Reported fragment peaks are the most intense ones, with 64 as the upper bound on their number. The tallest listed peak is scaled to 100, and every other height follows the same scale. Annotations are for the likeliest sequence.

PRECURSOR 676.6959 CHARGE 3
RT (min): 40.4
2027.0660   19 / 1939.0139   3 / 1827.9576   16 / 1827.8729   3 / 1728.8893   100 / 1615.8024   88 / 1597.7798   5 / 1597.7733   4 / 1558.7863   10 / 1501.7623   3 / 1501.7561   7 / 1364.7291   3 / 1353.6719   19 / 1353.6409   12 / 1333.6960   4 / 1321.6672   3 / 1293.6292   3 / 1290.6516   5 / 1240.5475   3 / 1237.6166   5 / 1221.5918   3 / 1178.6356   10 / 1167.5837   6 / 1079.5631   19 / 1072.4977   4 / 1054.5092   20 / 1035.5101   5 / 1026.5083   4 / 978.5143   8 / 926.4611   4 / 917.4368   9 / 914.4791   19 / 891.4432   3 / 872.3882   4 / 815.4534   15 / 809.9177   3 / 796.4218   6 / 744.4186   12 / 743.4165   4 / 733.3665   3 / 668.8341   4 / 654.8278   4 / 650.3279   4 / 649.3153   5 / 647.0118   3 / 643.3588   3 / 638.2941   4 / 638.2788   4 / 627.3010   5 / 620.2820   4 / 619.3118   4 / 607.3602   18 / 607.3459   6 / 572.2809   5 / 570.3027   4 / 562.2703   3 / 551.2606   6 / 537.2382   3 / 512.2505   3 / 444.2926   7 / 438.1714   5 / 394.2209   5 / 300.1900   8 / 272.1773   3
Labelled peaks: 444.29 = y4, 607.36 = y5 +Y, 744.42 = y6 +H, 815.45 = y7 +A, 978.51 = y8 +Y, 1079.56 = y9 +T, 1178.64 = y10 +V, 1501.76 = y13 +GHE, 1558.79 = y14 +G, 1615.80 = y15 +G, 1728.89 = y16 +L, 1827.96 = y17 +V, 914.48 = y17 2+, 300.19 = b3 +SLV, 1290.65 = y11-NH3, 1597.78 = y15-H2O
Hits:
1. SLVLGGGHEVTYAHYLGVR: 99%
Molecular formula: C92H142N26O26 | Matched intensity: 58% | Backbone bonds with an ion: 12 of 18 | Organism: Chryseobacterium nematophagum | Neutral mass: 2027.066 Da | Order not fixed by the main ion series: S1-L2, G7-E9, L16-R19

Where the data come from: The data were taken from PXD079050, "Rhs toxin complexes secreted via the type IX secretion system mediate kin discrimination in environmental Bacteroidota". The biological source of the sample is Chryseobacterium nematophagum. Sample details: material: culture supernatant (secreted proteins); genotype: wild type; time: overnight culture; extract: TCA precipitation. Digested with trypsin. Instrument | timsTOF HT.